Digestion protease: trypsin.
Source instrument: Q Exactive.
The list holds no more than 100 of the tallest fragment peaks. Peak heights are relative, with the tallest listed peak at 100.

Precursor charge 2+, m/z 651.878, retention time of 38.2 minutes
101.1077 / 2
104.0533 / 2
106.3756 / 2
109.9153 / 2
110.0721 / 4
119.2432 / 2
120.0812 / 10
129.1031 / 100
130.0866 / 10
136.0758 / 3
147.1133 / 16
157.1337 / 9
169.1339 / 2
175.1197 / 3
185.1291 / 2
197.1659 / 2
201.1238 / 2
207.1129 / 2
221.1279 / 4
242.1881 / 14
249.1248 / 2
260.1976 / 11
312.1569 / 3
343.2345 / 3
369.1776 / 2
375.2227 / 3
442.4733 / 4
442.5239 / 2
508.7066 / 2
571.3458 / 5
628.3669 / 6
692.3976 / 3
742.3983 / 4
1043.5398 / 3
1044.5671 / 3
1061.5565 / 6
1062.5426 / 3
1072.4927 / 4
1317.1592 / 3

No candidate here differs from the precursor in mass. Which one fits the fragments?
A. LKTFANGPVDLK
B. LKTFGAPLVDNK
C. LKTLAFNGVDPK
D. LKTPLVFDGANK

LKTFANGPVDLK, labeled A. The counts of b and y ions that match are 10 for A, 4 for B, 4 for C and 4 for D.

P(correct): 0.99
Fragment annotation: y1 at 147.1133; y2 at 260.1976; y3 at 375.2227; y5 at 571.3458; y6 at 628.3669; y7 at 742.3983; y10 at 1061.5565; b2 at 242.1881; b3 at 343.2345; b10 at 1043.5398; y1-H2O at 129.1031; y1-NH3 at 130.0866; int. PVD at 312.1569; int. GPVD at 369.1776; immonium K at 101.1077; immonium F at 120.0812